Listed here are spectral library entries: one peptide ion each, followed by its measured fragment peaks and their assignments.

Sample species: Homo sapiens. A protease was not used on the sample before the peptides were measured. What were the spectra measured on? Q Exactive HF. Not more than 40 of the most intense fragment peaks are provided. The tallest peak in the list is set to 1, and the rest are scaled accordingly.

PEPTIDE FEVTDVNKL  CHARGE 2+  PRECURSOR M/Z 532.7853
74.060 (0.04) [T immonium]
84.044 (0.05) [E-H2O immonium]
84.081 (0.14) [K-NH3 immonium]
86.097 (0.40) [L/I immonium]
87.044 (0.03)
87.055 (0.04) [N immonium]
91.057 (0.04)
102.055 (0.09) [E immonium]
110.071 (0.05)
120.080 (1.00) [F immonium]
129.102 (0.26)
132.102 (0.08) [y1]
136.075 (0.05)
141.102 (0.08)
149.044 (0.03)
159.076 (0.04)
167.055 (0.12)
169.096 (0.12)
173.128 (0.06) [int. VT-CO]
186.090 (0.09)
201.123 (0.13) [int. VT]
217.080 (0.05) [int. TD]
221.083 (0.07)
225.042 (0.18)
226.118 (0.13)
229.117 (0.06) [int. EV]
239.094 (0.32)
243.144 (0.15) [int. NK]
249.122 (0.53) [a2]
260.195 (0.10) [y2]
277.117 (0.43) [b2]
298.138 (0.04) [int. VTD-H2O]
299.060 (0.13)
300.190 (0.10)
316.148 (0.12) [int. VTD]
374.237 (0.09) [y3]
473.305 (0.04) [y4]
588.330 (0.04) [y5]
689.379 (0.08) [y6]
788.446 (0.06) [y7]
Chance of being right: 99%

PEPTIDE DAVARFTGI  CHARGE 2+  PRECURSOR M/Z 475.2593
69.070 (0.04)
70.065 (0.29)
72.081 (0.77) [V immonium]
74.060 (0.07) [T immonium]
84.045 (0.07)
84.081 (0.17)
86.097 (1.00) [L/I immonium]
88.039 (0.05) [a1]
89.060 (0.08)
91.058 (0.10)
99.055 (0.05)
101.071 (0.04)
102.055 (0.06)
110.071 (0.08)
120.080 (0.12) [F immonium]
129.102 (0.14)
132.102 (0.25) [y1]
133.086 (0.04)
136.075 (0.06)
141.066 (0.09)
143.118 (0.17)
159.076 (0.54) [a2]
167.055 (0.14)
171.113 (0.04) [y2-H2O]
187.071 (0.37) [b2]
189.123 (0.13) [y2]
221.083 (0.04)
225.042 (0.14)
239.094 (0.22)
286.139 (0.05) [b3]
295.102 (0.10)
299.059 (0.13)
369.122 (0.06)
551.290 (0.05)
581.249 (0.04)
593.341 (0.07) [y5]
632.347 (0.07)
664.375 (0.47) [y6]
763.444 (0.30) [y7]
818.404 (0.04)
Chance of being right: 99%

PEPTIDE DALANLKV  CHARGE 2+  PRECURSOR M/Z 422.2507
65.163 (0.05)
70.066 (0.06)
72.081 (0.11) [V immonium]
74.061 (0.04)
84.045 (0.02)
84.081 (0.10) [K-NH3 immonium]
86.097 (1.00) [L/I immonium]
87.056 (0.03) [N immonium]
88.040 (0.08) [a1]
98.097 (0.02)
99.056 (0.03)
100.076 (0.03) [y1-H2O]
118.087 (0.03) [y1]
120.081 (0.06)
129.102 (0.32)
136.076 (0.18)
141.066 (0.08)
145.097 (0.03)
147.113 (0.04)
157.134 (0.07) [int. AL-CO]
159.076 (0.47) [a2]
185.129 (0.05) [int. AL]
186.087 (0.10) [int. AN]
187.071 (0.25) [b2]
200.139 (0.03)
212.102 (0.02)
242.186 (0.08) [int. LK]
246.181 (0.15) [y2]
254.149 (0.04)
299.171 (0.16) [int. LAN]
300.152 (0.04) [b3]
359.264 (0.03) [y3]
369.125 (0.05)
384.260 (0.03)
473.308 (0.05) [y4]
513.276 (0.02)
514.282 (0.04)
516.193 (0.02)
544.345 (0.11) [y5]
657.429 (0.04) [y6]
Chance of being right: 98%